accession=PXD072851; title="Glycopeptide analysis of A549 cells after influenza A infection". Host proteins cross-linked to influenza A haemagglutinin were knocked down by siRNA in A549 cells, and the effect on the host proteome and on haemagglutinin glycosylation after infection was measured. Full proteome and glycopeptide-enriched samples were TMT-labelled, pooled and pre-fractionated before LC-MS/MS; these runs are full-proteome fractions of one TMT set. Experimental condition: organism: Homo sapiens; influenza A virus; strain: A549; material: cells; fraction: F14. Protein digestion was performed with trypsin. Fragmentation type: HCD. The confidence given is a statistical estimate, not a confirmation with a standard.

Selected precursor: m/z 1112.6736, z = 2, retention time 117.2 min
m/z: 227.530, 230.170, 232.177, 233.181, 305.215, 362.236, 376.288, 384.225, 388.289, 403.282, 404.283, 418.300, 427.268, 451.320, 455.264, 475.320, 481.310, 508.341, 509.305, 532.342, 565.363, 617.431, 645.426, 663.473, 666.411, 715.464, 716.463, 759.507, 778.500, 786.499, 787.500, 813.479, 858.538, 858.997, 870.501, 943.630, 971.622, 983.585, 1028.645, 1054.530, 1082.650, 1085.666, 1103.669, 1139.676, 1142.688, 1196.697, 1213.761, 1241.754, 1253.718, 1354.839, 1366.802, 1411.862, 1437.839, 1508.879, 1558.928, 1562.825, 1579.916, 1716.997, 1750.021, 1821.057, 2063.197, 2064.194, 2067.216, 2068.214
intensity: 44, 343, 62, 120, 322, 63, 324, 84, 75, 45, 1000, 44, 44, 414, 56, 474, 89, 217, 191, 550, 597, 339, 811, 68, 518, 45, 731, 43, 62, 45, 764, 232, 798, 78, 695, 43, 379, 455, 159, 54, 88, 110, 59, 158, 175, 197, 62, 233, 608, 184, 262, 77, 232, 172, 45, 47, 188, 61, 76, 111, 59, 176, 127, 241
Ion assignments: 305.22 (tag ion) | 376.29 (a1) | 404.28 (b1) | 451.32 (y1) | 475.32 (b2) | 508.34 (y2) | 532.34 (b3) | 565.36 (y3) | 617.43 (a4) | 645.43 (b4) | 666.41 (y4) | 716.46 (b5) | 759.51 (a6) | 787.50 (b6) | 813.48 (y5) | 858.54 (b7) | 870.50 (y6) | 943.63 (a8) | 971.62 (b8) | 983.59 (y7) | 1028.65 (b9) | 1082.65 (y8) | 1085.67 (b10) | 1103.67 (precursor-H2O²⁺) | 1139.68 (y9) | 1142.69 (b11) | 1196.70 (y10) | 1213.76 (a12) | 1241.75 (b12) | 1253.72 (y11) | 1354.84 (b13) | 1366.80 (y12) | 1411.86 (b14) | 1437.84 (y13) | 1508.88 (y14) | 1558.93 (b15) | 1579.92 (y15) | 1717.00 (b17) | 1750.02 (y17) | 1821.06 (y18)
First choice: (+304.21)-VAGIAAALGGGVLGFTGGK(+304.21), near certain, 99%
Modified residues: a TMTpro tag on the N-terminus and a TMTpro tag on K19
Precursor error: +4.1 ppm
Cleavages seen: 18 of 18
Species: Homo sapiens
Observed mass: 2223.333 Da